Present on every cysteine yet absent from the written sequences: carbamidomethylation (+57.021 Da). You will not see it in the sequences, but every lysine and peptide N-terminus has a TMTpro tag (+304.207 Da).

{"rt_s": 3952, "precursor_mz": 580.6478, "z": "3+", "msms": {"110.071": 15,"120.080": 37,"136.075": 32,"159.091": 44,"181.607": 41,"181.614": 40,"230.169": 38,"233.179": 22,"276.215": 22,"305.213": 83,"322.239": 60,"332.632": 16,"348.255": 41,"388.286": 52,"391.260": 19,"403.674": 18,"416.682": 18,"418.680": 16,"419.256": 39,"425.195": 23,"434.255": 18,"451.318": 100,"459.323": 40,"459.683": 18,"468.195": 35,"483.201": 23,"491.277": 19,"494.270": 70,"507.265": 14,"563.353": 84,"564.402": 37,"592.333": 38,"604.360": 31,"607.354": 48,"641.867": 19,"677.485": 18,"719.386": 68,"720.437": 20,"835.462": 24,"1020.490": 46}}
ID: EGLDWDLIYVGR (0.99)
Error: +0.1 ppm
Intensity explained: 35%
Bond coverage: 8 of 11
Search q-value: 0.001
Protein match: Procollagen galactosyltransferase 1 (COLGALT1, Q8NBJ5)
Residues: 458-469
Species: Homo sapiens
Measured neutral mass: 1738.922 Da
Assignments: 136.08 (imm. Y) | 159.09 (imm. W) | 305.21 (intact tag) | 434.26 (b1+) | 491.28 (b2+) | 494.27 (y4+) | 604.36 (b3+) | 607.35 (y5+) | 719.39 (b4+) | 720.44 (y6+) | 835.46 (y7+) | 1020.49 (b6+)

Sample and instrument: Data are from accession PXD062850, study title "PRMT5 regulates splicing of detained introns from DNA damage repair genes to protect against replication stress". Organism(s): Homo sapiens. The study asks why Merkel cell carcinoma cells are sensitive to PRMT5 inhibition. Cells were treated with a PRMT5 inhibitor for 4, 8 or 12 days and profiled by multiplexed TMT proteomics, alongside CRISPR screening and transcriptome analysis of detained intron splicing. The sample: material: Merkel cell carcinoma cells. Digestion was done with trypsin. Instrument: Orbitrap Eclipse (fragmentation by HCD).